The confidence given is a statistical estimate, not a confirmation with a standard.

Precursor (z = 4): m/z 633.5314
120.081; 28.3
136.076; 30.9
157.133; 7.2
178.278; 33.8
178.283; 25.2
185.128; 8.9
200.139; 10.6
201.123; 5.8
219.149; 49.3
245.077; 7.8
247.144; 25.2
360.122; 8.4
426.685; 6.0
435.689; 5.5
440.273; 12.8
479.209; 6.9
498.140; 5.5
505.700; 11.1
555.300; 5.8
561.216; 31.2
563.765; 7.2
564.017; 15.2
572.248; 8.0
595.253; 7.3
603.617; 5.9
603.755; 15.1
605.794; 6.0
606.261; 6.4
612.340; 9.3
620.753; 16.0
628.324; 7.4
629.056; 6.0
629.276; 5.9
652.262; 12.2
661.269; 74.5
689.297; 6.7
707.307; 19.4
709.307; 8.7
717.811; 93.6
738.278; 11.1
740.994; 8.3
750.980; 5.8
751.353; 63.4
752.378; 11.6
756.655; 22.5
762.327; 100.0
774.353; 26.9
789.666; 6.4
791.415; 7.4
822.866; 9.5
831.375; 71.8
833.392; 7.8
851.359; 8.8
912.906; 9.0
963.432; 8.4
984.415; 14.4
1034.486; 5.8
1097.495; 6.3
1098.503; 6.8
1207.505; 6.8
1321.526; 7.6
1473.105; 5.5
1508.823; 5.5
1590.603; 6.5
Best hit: VFPDM[Oxidation]TYNILDEDEYDDHRK
Confidence in the match: confident, 99%
Competing matches: none in contention
Mods: oxidation on M5; Elemental formula: C110H159N27O40S; Precursor error: +0.3 ppm; Bond coverage: 11 of 19; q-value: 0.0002; Protein: Nucleoside triphosphate/diphosphate phosphatase (ygaC, Q796Z1); Species: Bacillus subtilis; Precursor neutral mass: 2530.096 Da; Residues the ladder does not order: V1-F2, P3-M5, E12-E14, Y15-D16, H18-K20
Assignments:
120.081	immonium F
136.076	immonium Y
219.149	a2
245.077	DE internal
247.144	b2
360.122	PDM[Oxidation] internal
440.273	y3
555.300	y4
603.755	y9++
606.261	b5
629.276	precursor-NH3++++
652.262	y10-H2O++
661.269	y10++
689.297	b6-H2O
707.307	b6
717.811	y11++
738.278	PDM[Oxidation]TYN internal
762.327	y18+++
774.353	y12++
822.866	y13-NH3++
831.375	y13++
833.392	y6
912.906	y14++
963.432	y15++
984.415	b8
1097.495	b9
1098.503	b9 isotope
1321.526	y10

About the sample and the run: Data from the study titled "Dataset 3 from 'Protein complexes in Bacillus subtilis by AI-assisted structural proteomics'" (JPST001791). Organism(s): Bacillus subtilis subsp. subtilis str. 168. Peptides were generated by digestion with trypsin. Measurements were performed with Orbitrap Fusion Lumos as the instrument.